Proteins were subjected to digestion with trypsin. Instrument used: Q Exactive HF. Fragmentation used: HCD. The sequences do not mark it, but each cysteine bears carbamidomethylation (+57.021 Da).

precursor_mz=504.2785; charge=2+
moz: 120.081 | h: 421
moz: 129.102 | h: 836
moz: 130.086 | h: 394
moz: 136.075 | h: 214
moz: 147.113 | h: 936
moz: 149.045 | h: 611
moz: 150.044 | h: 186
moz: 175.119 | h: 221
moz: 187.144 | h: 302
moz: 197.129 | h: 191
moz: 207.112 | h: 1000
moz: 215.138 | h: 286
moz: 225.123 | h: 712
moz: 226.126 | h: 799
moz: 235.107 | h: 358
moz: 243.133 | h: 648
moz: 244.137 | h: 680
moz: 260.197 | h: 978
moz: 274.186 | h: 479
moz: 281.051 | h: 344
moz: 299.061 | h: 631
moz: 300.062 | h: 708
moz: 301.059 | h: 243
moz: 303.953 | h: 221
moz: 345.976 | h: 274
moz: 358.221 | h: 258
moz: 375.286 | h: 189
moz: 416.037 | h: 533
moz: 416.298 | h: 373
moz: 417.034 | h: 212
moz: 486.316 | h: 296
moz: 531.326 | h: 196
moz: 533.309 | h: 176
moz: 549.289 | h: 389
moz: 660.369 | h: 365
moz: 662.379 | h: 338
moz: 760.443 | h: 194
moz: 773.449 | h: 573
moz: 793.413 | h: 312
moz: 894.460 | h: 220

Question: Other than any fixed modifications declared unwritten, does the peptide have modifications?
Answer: Affirmative: deamidation on N5.

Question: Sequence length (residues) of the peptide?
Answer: The peptide has 9 residues.

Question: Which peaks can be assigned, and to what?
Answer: {"147.113": "y1", "549.289": "y5", "662.379": "y6", "793.413": "y7", "894.460": "y8", "215.138": "b2", "129.102": "y1-H2O", "130.086": "y1-NH3", "197.129": "b2-H2O", "187.144": "a2"}

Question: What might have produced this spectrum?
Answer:
* LTMLN[+0.9840]TVSK (prob. 0.90)
Looks chimeric with: SFLEDIRK (2+, m/z 504.28): b2 235.107, y3 416.298, y4 531.326, y5 660.369, y6 773.449